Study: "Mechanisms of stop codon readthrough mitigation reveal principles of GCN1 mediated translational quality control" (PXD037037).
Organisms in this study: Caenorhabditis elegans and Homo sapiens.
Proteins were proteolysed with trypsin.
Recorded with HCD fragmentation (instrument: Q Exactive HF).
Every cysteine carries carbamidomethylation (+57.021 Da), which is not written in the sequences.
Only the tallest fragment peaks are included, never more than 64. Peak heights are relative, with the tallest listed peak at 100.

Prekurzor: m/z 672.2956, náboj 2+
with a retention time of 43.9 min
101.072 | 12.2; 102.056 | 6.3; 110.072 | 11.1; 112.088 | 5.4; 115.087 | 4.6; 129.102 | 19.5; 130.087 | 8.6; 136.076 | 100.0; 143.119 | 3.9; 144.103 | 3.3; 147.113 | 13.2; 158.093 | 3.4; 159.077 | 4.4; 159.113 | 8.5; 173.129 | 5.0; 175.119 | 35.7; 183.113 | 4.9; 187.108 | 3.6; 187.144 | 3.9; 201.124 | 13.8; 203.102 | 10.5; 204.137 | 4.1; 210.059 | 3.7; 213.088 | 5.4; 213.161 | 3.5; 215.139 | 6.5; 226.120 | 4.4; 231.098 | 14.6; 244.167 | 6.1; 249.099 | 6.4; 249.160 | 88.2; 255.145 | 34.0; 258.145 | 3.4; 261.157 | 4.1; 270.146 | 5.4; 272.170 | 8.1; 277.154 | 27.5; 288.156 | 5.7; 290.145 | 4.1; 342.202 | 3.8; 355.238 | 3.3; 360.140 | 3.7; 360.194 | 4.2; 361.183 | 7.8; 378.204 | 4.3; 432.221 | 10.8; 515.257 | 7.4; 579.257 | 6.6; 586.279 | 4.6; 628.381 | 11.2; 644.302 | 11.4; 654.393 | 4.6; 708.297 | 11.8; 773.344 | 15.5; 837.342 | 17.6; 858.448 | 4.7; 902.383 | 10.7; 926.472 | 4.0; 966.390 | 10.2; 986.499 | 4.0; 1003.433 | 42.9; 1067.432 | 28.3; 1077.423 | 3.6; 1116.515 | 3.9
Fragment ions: y1 at 175.12, y2 at 290.15, y3 at 361.18, y4 at 432.22, y5 at 579.26, y6 at 708.30, y7 at 837.34, y8 at 966.39, y9 at 1067.43, b2 at 277.15, b3 at 378.20, y1-17 at 158.09, y5-64 at 515.26, y6-64 at 644.30, y7-64 at 773.34, y8-64 at 902.38, y9-64 at 1003.43, y10-64 at 1116.52, b3-18 at 360.19, a2 at 249.16, internal LT-28 at 187.14, internal TE-28 at 203.10, internal TE-18 at 213.09, internal LT at 215.14, internal TE at 231.10, internal TEE at 360.14, imm(E) at 102.06, imm(R-17) at 112.09, imm(Y) at 136.08
Call: YLTEEEM[Oxidation]AADR (prob. 0.99)
Elemental formula: C55H86N14O23S
Error: +4.1 ppm
Protein match: Emerin homolog 1 (emr-1, O01971)
Position in protein: 103-113
Organism: Caenorhabditis elegans
Order not shown by the fragments: Y1-L2